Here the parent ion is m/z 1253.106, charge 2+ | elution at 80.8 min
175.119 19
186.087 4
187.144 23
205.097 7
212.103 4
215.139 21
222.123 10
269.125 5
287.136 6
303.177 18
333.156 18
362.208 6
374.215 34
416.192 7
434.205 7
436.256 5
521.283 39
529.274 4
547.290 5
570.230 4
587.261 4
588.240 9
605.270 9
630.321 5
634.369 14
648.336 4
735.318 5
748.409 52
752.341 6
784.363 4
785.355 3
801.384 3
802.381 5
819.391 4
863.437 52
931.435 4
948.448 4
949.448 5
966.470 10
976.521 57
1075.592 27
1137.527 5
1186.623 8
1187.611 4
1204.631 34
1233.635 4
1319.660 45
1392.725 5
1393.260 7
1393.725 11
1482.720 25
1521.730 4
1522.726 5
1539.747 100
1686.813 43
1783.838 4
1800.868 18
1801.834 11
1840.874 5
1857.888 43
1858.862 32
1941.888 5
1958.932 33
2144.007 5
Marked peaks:
y(1) +R 175.119
y(2) +Q 303.177
y(3) +A 374.215
y(4) +F 521.283
y(5) +L 634.369
y(6) +N 748.409
y(7) +D 863.437
y(8) +I 976.521
y(9) +V 1075.592
y(10) +E 1204.631
y(11) +D 1319.660
y(12) +Y 1482.720
y(13) +G 1539.747
y(14) +F 1686.813
y(15) +N 1800.868
y(16) +G 1857.888
y(17) +T 1958.932
y(19) +GQ 2144.007
b(2) +TI 215.139
b(3) +F 362.208
b(5) +GQ 547.290
b(6) +T 648.336
b(9) +GNF 966.470
y(10)-H2O 1186.623
y(10)-NH3 1187.611
y(13)-H2O 1521.730
y(13)-NH3 1522.726
y(15)-NH3 1783.838
y(17)-NH3 1941.888
y(20)-NH3++ 1137.527
b(5)-H2O 529.274
b(6)-H2O 630.321
b(8)-H2O 801.384
b(8)-NH3 802.381
b(9)-NH3 949.448
a(2) 187.144
int. GQ 186.087
int. FG 205.097
int. GQT-H2O 269.125
int. GQT 287.136
int. FGQ 333.156
int. FGQT 434.205
Top candidate: TIFGQTGNFGYDEVIDNLFAQR
Estimated confidence: almost certain
Modified residues: none; Matched intensity: 84%

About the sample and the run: The analysed material came from Maribacter sp. MAR_2009_72. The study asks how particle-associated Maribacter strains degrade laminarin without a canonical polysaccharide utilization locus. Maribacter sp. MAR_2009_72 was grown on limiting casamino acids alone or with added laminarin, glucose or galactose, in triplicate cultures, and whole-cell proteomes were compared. Experimental condition: strain: MAR_2009_72 (DSM 29384); material: cells; medium: HaHa_100V with 0.3 g/L casamino acids; treatment: galactose; dose: 2 g/L; time: harvest at OD600 0.25. Protein cleavage by trypsin. Instrument: Q Exactive HF (fragmentation by HCD).